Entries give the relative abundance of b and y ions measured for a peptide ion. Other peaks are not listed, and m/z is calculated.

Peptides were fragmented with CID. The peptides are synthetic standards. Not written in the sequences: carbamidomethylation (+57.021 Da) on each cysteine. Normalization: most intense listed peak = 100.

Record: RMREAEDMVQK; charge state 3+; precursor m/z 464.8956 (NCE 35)
147.113 / 6 y1
222.629 / 4 b3²⁺
253.144 / 1 y4²⁺
275.171 / 3 y2
287.150 / 2 b4²⁺
288.149 / 1 b2
322.668 / 1 b5²⁺
374.240 / 2 y3
375.179 / 1 y6²⁺
387.190 / 7 b6²⁺
410.697 / 4 y7²⁺
444.703 / 61 b7²⁺
475.218 / 2 y8²⁺
505.280 / 11 y4
510.223 / 36 b8²⁺
553.269 / 2 y9²⁺
559.758 / 44 b9²⁺
573.293 / 3 b4
618.789 / 2 y10²⁺
620.307 / 4 y5
623.787 / 100 b10²⁺
644.330 / 2 b5
749.350 / 1 y6
773.372 / 1 b6
820.387 / 1 y7
888.399 / 1 b7
949.430 / 1 y8
1019.440 / 1 b8
1118.508 / 1 b9

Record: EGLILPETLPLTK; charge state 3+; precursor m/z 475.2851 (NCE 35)
147.113 / 1 y1
181.126 / 1 y3²⁺
187.071 / 2 b2
229.652 / 8 y4²⁺
248.160 / 1 y2
286.194 / 1 y5²⁺
300.155 / 1 b3
336.718 / 4 y6²⁺
361.245 / 1 y3
401.239 / 2 y7²⁺
413.239 / 8 b4
449.766 / 64 y8²⁺
458.297 / 33 y4
506.308 / 100 y9²⁺
526.324 / 11 b5
571.381 / 5 y5
619.392 / 3 y11²⁺
623.376 / 1 b6
647.903 / 3 y12²⁺
672.429 / 9 y6
752.419 / 2 b7
801.472 / 1 y7
853.467 / 2 b8
898.524 / 1 y8
966.551 / 1 b9
1063.603 / 1 b10

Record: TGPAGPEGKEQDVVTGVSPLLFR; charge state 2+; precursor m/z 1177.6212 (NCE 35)
384.188 / 1 b5
435.271 / 11 y3
481.241 / 2 b6
548.355 / 7 y4
584.267 / 4 b12²⁺
594.361 / 1 y11²⁺
610.283 / 5 b7
633.802 / 2 b13²⁺
645.408 / 36 y5
667.305 / 4 b8
683.336 / 4 b14²⁺
715.904 / 33 y13²⁺
732.440 / 77 y6
733.860 / 18 b15²⁺
762.370 / 3 b16²⁺
780.425 / 2 y14²⁺
795.400 / 17 b9
831.509 / 24 y7
844.473 / 8 y15²⁺
855.421 / 5 b18²⁺
872.983 / 14 y16²⁺
888.530 / 63 y8
903.947 / 7 b19²⁺
924.442 / 15 b10
937.505 / 9 y17²⁺
960.489 / 12 b20²⁺
986.031 / 29 y18²⁺
989.578 / 91 y9
1014.542 / 63 y19²⁺
1052.501 / 23 b11
1088.646 / 77 y10
1090.565 / 12 b22²⁺
1098.587 / 100 y21²⁺
1127.097 / 22 y22²⁺
1187.715 / 73 y11
1266.596 / 28 b13
1302.742 / 39 y12
1365.664 / 31 b14
1430.800 / 48 y13
1466.712 / 18 b15
1523.734 / 7 b16
1559.843 / 73 y14
1622.802 / 35 b17
1687.938 / 14 y15
1709.834 / 17 b18
1744.959 / 46 y16
1806.887 / 2 b19
1874.002 / 3 y17
1919.971 / 3 b20
1971.055 / 11 y18

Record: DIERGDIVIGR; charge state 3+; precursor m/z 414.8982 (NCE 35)
173.116 / 7 y3²⁺
175.119 / 1 y1
222.650 / 16 y4²⁺
229.118 / 19 b2
232.140 / 30 y2
257.635 / 1 b4²⁺
279.192 / 7 y5²⁺
286.145 / 1 b5²⁺
343.659 / 6 b6²⁺
345.224 / 98 y3
358.161 / 1 b3
365.216 / 1 y7²⁺
400.201 / 40 b7²⁺
443.267 / 6 y8²⁺
444.293 / 43 y4
449.735 / 55 b8²⁺
506.277 / 27 b9²⁺
507.788 / 100 y9²⁺
514.262 / 1 b4
534.788 / 1 b10²⁺
557.377 / 4 y5
571.283 / 1 b5
672.404 / 1 y6
686.310 / 14 b6
729.425 / 1 y7
799.394 / 28 b7
885.526 / 1 y8
898.463 / 12 b8

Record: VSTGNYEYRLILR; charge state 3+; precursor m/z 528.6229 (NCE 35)
175.119 / 1 y1
187.108 / 5 b2
201.147 / 1 y3²⁺
257.689 / 1 y4²⁺
288.155 / 1 b3
288.203 / 1 y2
335.740 / 1 y5²⁺
345.177 / 1 b4
401.287 / 1 y3
417.271 / 6 y6²⁺
459.220 / 1 b5
481.793 / 2 y7²⁺
514.371 / 1 y4
535.749 / 1 b9²⁺
563.324 / 3 y8²⁺
592.291 / 1 b10²⁺
620.346 / 5 y9²⁺
622.283 / 1 b6
648.833 / 10 b11²⁺
648.857 / 10 y10²⁺
699.380 / 100 y11²⁺
705.375 / 1 b12²⁺
742.896 / 41 y12²⁺
751.326 / 1 b7
833.536 / 1 y6
914.389 / 1 b8

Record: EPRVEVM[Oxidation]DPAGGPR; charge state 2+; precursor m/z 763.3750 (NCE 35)
272.172 / 1 y2
329.193 / 1 y3
335.169 / 1 y7²⁺
383.204 / 1 b3
386.215 / 1 y4
408.687 / 1 y8²⁺
429.213 / 1 b7²⁺
457.252 / 1 y5
458.221 / 1 y9²⁺
482.272 / 1 b4
535.253 / 1 b9²⁺
554.305 / 38 y6
572.277 / 1 y11²⁺
599.282 / 1 b11²⁺
611.315 / 1 b5
627.793 / 1 b12²⁺
650.327 / 1 y12²⁺
669.331 / 1 y7
676.319 / 1 b13²⁺
698.854 / 100 y13²⁺
710.383 / 1 b6
816.367 / 1 y8
857.419 / 1 b7
915.435 / 1 y9
972.445 / 20 b8
1044.478 / 1 y10
1069.498 / 1 b9
1140.535 / 1 b10
1143.546 / 1 y11
1197.557 / 1 b11
1254.578 / 1 b12
1351.631 / 1 b13

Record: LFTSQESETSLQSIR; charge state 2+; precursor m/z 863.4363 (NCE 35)
261.160 / 3 b2
288.203 / 6 y2
362.207 / 7 b3
375.235 / 44 y3
449.239 / 4 b4
467.254 / 1 y8²⁺
503.294 / 61 y4
575.291 / 1 y10²⁺
577.298 / 10 b5
616.378 / 37 y5
639.320 / 5 y11²⁺
682.836 / 6 y12²⁺
703.410 / 72 y6
706.341 / 23 b6
733.360 / 43 y13²⁺
793.373 / 10 b7
804.457 / 75 y7
806.894 / 7 y14²⁺
922.415 / 21 b8
933.500 / 37 y8
1020.532 / 100 y9
1023.463 / 20 b9
1110.495 / 8 b10
1149.575 / 66 y10
1223.579 / 17 b11
1277.633 / 24 y11
1351.638 / 41 b12
1364.665 / 25 y12
1438.670 / 6 b13
1465.713 / 13 y13
1551.754 / 12 b14

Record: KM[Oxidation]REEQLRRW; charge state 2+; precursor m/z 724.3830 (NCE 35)
361.198 / 2 y2
379.725 / 1 y5²⁺
409.695 / 1 b6²⁺
432.239 / 3 b3
444.246 / 1 y6²⁺
517.299 / 1 y3
544.287 / 2 b8²⁺
561.281 / 5 b4
586.818 / 4 y8²⁺
622.338 / 100 b9²⁺
630.383 / 1 y4
660.336 / 3 y9²⁺
690.324 / 3 b5
758.442 / 2 y5
818.383 / 1 b6
887.485 / 5 y6
931.467 / 1 b7
1016.527 / 2 y7
1087.568 / 2 b8
1172.628 / 1 y8
1243.669 / 1 b9
1319.664 / 1 y9

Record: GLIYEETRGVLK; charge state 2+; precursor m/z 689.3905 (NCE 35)
260.197 / 30 y2
284.197 / 15 b3
337.221 / 2 y6²⁺
359.265 / 2 y3
401.743 / 4 y7²⁺
416.287 / 19 y4
447.260 / 3 b4
466.264 / 6 y8²⁺
481.751 / 3 b8²⁺
510.261 / 4 b9²⁺
547.796 / 100 y9²⁺
559.796 / 7 b10²⁺
572.388 / 11 y5
576.303 / 6 b5
604.338 / 88 y10²⁺
616.338 / 5 b11²⁺
660.880 / 10 y11²⁺
673.436 / 34 y6
705.345 / 2 b6
802.478 / 44 y7
806.393 / 1 b7
931.521 / 63 y8
962.494 / 22 b8
1019.516 / 18 b9
1094.584 / 67 y9
1118.584 / 95 b10
1207.668 / 9 y10
1231.668 / 77 b11

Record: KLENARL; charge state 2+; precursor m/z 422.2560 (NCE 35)
132.102 / 1 y1
237.145 / 1 y4²⁺
242.186 / 7 b2
243.140 / 2 b4²⁺
288.203 / 2 y2
301.666 / 1 y5²⁺
356.709 / 26 b6²⁺
359.240 / 3 y3
371.229 / 7 b3
473.283 / 22 y4
485.272 / 1 b4
556.309 / 1 b5
602.326 / 88 y5
712.410 / 1 b6
715.410 / 100 y6

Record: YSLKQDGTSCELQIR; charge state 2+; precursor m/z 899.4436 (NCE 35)
288.203 / 3 y2
364.187 / 3 b3
416.262 / 10 y3
447.222 / 1 b8²⁺
453.229 / 1 y7²⁺
490.738 / 1 b9²⁺
492.282 / 7 b4
529.346 / 18 y4
620.340 / 22 b5
635.274 / 3 b11²⁺
653.806 / 3 y11²⁺
658.388 / 9 y5
691.816 / 1 b12²⁺
717.854 / 69 y12²⁺
735.367 / 51 b6
755.846 / 2 b13²⁺
774.396 / 47 y13²⁺
792.389 / 4 b7
812.388 / 1 b14²⁺
817.912 / 11 y14²⁺
818.419 / 23 y6
905.451 / 19 y7
980.468 / 5 b9
1006.499 / 13 y8
1063.520 / 100 y9
1140.499 / 2 b10
1178.547 / 72 y10
1269.542 / 7 b11
1306.606 / 86 y11
1382.626 / 8 b12
1434.701 / 6 y12
1510.684 / 6 b13
1547.785 / 1 y13
1623.768 / 8 b14
1634.817 / 1 y14

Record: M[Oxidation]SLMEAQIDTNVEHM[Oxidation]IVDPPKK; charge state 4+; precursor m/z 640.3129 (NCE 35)
228.474 / 2 y6³⁺
235.075 / 17 b2
235.160 / 17 y4²⁺
266.169 / 1 y7³⁺
275.208 / 2 y2
292.674 / 3 y5²⁺
315.181 / 4 y8³⁺
342.208 / 4 y6²⁺
348.159 / 5 b3
360.867 / 1 y9³⁺
372.261 / 8 y3
436.904 / 4 y11³⁺
469.313 / 73 y4
472.268 / 1 y8²⁺
479.199 / 12 b4
508.601 / 12 y13³⁺
546.943 / 16 y14³⁺
584.340 / 48 y5
584.638 / 48 y15³⁺
605.318 / 26 y10²⁺
608.242 / 39 b5
627.324 / 11 y16³⁺
654.853 / 4 y11²⁺
679.279 / 19 b6
683.409 / 11 y6
694.018 / 7 y18³⁺
711.874 / 16 y12²⁺
737.698 / 5 y19³⁺
762.398 / 29 y13²⁺
775.392 / 16 y20³⁺
796.493 / 3 y7
804.403 / 18 y21³⁺
804.713 / 18 b21³⁺
807.338 / 52 b7
808.358 / 22 b14²⁺
819.911 / 100 y14²⁺
876.453 / 53 y15²⁺
881.876 / 12 b15²⁺
920.422 / 8 b8
938.418 / 13 b16²⁺
940.483 / 21 y16²⁺
943.528 / 1 y8
976.001 / 1 y17²⁺
987.952 / 1 b17²⁺
1035.448 / 10 b9
1040.523 / 1 y18²⁺
1045.466 / 39 b18²⁺
1080.587 / 2 y9
1093.992 / 1 b19²⁺
1136.496 / 1 b10
1142.518 / 1 b20²⁺
1250.539 / 3 b11

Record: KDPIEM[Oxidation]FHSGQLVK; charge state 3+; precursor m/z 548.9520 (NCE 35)
171.095 / 1 b3²⁺
180.136 / 1 y3²⁺
244.129 / 6 b2
244.166 / 6 y4²⁺
246.181 / 2 y2
292.158 / 1 b5²⁺
316.192 / 1 y6²⁺
341.182 / 1 b3
359.265 / 2 y3
439.210 / 4 b7²⁺
454.266 / 2 b4
487.324 / 2 y4
544.345 / 9 y5
551.255 / 1 b9²⁺
579.766 / 3 b10²⁺
583.309 / 4 b5
596.295 / 4 y10²⁺
631.377 / 7 y6
643.795 / 6 b11²⁺
652.837 / 2 y11²⁺
700.337 / 11 b12²⁺
701.363 / 100 y12²⁺
730.344 / 6 b6
749.872 / 21 b13²⁺
758.877 / 57 y13²⁺
768.436 / 3 y7
877.412 / 1 b7
915.505 / 1 y8
1062.540 / 1 y9
1101.503 / 1 b9
1158.525 / 1 b10
1191.583 / 1 y10